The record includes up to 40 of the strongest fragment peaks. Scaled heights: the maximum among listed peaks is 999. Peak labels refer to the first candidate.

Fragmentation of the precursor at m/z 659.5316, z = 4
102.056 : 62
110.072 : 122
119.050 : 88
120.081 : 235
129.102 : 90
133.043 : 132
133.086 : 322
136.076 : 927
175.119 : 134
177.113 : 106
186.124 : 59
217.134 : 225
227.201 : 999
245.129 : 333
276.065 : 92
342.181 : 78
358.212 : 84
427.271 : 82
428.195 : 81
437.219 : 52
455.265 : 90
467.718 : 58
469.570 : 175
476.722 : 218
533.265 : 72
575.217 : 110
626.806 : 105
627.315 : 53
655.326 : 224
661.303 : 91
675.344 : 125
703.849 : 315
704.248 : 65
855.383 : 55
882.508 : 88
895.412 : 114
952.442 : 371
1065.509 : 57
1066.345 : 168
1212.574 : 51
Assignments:
- 175.119: y1
- 661.303: y5
- 855.383: y6
- 428.195: y6²⁺
- 952.442: y7
- 476.722: y7²⁺
- 1065.509: y8
- 533.265: y8²⁺
- 1212.574: y9
- 655.326: y10²⁺
- 437.219: y10³⁺
- 703.849: y11²⁺
- 469.570: y11³⁺
- 575.217: b5
- 704.248: b6
- 1066.345: b9
- 467.718: y7-H2O²⁺
- 217.134: internal PF-CO
- 245.129: internal PF
- 276.065: internal C[Carbamidomethyl]D
- 342.181: internal PPF
- 358.212: internal PFL
- 455.265: internal PPFL
- 102.056: Imm-E
- 110.072: Imm-H
- 120.081: Imm-F
- 133.043: Imm-C(cam)
- 136.076: Imm-Y
Best hit: TPTC[Carbamidomethyl]DESC[Carbamidomethyl]DYPPFLPH[Carbamidomethyl]GYHER
Match confidence: weak, 50%
Alternatives: TPTC[Carbamidomethyl]DESC[Carbamidomethyl]DYPPFLPHGYH[Carbamidomethyl]ER - very weak, 15%; TPTC[Carbamidomethyl]DESC[Carbamidomethyl]DYPPFLPHGYHE[Carbamidomethyl]R - very weak, 5%
Measured neutral mass: 2634.097 Da

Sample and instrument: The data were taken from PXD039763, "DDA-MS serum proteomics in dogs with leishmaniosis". The sample was prepared from Canis lupus familiaris. Sample conditions: material: serum; extract: SCX elution 100 mM NH4HCO3. The protein sample was treated with trypsin for digestion. Instrument for these spectra: Q Exactive.